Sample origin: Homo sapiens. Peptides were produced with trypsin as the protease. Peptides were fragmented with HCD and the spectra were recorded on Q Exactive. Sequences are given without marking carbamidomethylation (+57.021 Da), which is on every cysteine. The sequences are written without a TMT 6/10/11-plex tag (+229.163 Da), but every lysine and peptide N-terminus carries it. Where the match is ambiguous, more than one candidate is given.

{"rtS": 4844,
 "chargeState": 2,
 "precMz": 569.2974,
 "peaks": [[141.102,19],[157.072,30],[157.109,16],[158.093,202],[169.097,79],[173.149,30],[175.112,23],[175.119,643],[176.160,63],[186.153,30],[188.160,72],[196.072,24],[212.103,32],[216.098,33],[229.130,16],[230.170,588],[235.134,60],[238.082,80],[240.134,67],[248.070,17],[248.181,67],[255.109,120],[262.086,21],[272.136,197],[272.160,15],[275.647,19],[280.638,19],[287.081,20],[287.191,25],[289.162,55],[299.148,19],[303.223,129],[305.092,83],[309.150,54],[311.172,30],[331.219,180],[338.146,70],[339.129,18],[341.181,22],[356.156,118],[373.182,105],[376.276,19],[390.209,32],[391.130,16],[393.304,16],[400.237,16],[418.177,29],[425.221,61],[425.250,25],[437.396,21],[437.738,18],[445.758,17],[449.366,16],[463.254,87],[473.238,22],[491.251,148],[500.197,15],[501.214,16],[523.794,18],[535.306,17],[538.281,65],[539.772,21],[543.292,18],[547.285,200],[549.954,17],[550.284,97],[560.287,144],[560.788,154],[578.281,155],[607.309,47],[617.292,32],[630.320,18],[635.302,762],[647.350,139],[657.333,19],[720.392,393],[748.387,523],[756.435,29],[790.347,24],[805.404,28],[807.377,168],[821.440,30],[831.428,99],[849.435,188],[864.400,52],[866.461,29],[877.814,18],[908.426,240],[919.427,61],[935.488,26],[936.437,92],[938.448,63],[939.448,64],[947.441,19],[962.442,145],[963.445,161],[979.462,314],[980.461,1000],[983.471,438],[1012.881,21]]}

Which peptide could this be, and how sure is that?
TCSGLTNR
Assignment confidence: confident

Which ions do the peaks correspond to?
y1-H2O: 157.109
y1-NH3: 158.093
y1: 175.119
internal TN: 216.098
whole tag: 230.170
internal CS: 248.070
y2-NH3: 272.136
internal GLT: 272.160
internal CSG-H2O: 287.081
y2: 289.162
a1: 303.223
internal CSG: 305.092
b1: 331.219
y3-NH3: 373.182
y3: 390.209
internal CSGL: 418.177
a2: 463.254
b2-H2O: 473.238
b2: 491.251
y5-NH3: 543.292
a3: 550.284
parent-H2O^2: 560.287
parent-NH3^2: 560.788
b3: 578.281
a4: 607.309
b4-H2O: 617.292
y6-NH3: 630.320
b4: 635.302
y6: 647.350
a5: 720.392
b5: 748.387
y7-NH3: 790.347
y7: 807.377
a6: 821.440
b6-H2O: 831.428
b6: 849.435

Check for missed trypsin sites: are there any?
None present.